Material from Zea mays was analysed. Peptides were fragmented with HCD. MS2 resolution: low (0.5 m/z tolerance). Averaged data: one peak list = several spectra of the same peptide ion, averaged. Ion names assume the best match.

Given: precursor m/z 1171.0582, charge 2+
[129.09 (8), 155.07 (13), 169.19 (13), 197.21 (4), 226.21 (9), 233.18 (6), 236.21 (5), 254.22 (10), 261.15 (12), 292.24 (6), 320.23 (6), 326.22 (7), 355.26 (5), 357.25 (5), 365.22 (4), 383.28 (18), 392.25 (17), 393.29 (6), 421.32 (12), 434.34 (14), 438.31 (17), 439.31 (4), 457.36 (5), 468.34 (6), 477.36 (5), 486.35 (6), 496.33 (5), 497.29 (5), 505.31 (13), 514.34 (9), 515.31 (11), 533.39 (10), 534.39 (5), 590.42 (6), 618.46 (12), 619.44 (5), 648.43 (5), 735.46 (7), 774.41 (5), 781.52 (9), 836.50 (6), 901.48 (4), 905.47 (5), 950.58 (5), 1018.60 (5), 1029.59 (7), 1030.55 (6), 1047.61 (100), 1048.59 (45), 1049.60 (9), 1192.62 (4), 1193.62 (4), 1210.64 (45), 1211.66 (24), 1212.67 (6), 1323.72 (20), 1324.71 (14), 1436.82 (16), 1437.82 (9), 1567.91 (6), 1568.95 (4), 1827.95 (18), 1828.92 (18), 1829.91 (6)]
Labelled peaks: 434.34 -> y4 | 533.39 -> y5 +V | 648.43 -> y6 +D | 735.46 -> y7 +S | 836.50 -> y8 +T | 950.58 -> y9 +N | 1047.61 -> y10 +P | 1210.64 -> y11 +Y | 1323.72 -> y12 +L | 1436.82 -> y13 +L | 1567.91 -> y14 +M | 1827.95 -> y16 +PY | 155.07 -> b2 +GP | 254.22 -> b3 +V | 383.28 -> b4 +E | 514.34 -> b5 +M | 774.41 -> b7 +PY | 905.47 -> b8 +M | 1018.60 -> b9 +L | 129.09 -> y1-H2O | 1029.59 -> y10-H2O | 1192.62 -> y11-H2O | 236.21 -> b3-H2O | 365.22 -> b4-H2O | 496.33 -> b5-H2O | 497.29 -> b5-NH3 | 226.21 -> a3 | 355.26 -> a4 | 486.35 -> a5 | 515.31 -> y5-H2O or y10-H2O++ | 1048.59 -> y10 M+1 | 1211.66 -> y11 M+1 | 1324.71 -> y12 M+1 | 1437.82 -> y13 M+1 | 1568.95 -> y14 M+1 | 1828.92 -> y16 M+1
Proposed peptide: GPVEMPYMLLYPNTSDVTGEK
Reliability: 0.99
PTMs: none
Theoretical neutral mass: 2340.1018 Da
Cleavages seen: 15 of 20
Stretches of unproven order: G1-P2, P6-Y7, T18-K21